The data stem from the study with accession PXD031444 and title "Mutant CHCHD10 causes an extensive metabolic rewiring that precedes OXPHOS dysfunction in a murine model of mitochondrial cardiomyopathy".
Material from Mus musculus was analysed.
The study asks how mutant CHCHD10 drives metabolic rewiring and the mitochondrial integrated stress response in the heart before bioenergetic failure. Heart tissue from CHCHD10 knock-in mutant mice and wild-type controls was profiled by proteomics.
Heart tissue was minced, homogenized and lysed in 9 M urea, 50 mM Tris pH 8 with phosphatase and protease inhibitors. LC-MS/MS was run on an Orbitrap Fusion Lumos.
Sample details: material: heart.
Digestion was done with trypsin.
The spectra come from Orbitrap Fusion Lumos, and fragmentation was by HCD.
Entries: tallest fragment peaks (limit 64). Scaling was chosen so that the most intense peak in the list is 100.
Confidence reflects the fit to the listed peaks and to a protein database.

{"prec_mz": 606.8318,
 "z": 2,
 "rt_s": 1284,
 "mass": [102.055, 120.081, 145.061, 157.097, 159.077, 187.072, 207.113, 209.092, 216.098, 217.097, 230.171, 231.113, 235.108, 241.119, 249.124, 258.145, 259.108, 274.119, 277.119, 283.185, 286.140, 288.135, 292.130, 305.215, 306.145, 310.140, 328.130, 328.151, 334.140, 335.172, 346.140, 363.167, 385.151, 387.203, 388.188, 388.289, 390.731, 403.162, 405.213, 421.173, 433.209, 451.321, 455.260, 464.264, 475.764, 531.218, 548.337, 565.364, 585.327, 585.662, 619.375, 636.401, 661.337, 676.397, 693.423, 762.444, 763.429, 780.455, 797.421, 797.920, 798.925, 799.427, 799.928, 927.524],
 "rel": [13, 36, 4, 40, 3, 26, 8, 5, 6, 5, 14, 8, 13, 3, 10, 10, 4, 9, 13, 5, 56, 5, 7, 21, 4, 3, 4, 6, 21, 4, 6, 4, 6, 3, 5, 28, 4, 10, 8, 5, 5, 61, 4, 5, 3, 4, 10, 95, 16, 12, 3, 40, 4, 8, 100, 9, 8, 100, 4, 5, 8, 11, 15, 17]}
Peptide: VGEFSGANK[+304.2071] [confident]
Calculated monoisotopic mass: 1211.6471 Da
Matched intensity: 80%
Backbone bonds with an ion: 7 of 8
From protein: Thioredoxin (Txn, P10639)
Location: 86-94
Taxon: Mus musculus
Observed mass: 1211.649 Da
Order taken from the database: V1-G2
Matched peaks: 780.455 = y5, 693.423 = y4, 565.364 = y2, 451.321 = y1, 286.140 = b3, 157.097 = b2, 636.401 = y3, 120.081 = imm(F), 187.072 = int. GE, 334.140 = int. GEF, 305.215 = tag ion, 927.524 = y6, 102.055 = imm(E), 235.108 = int. FS, 277.119 = int. EF, 548.337 = y2-NH3, 258.145 = a3, 249.124 = int. EF-CO, 762.444 = y5-H2O, 274.119 = int. FSG-H2O, 763.429 = y5-NH3, 676.397 = y4-NH3, 405.213 = a4, 207.113 = int. FS-CO, 292.130 = int. FSG, 216.098 = int. SGA, 421.173 = int. GEFS, 464.264 = y6^2+, 217.097 = int. FS-H2O, 433.209 = b4, 145.061 = int. SG, 390.731 = y5^2+, 363.167 = int. FSGA, 455.260 = y6-H2O^2+, 259.108 = int. EF-H2O, 619.375 = y3-NH3, 159.077 = int. GE-CO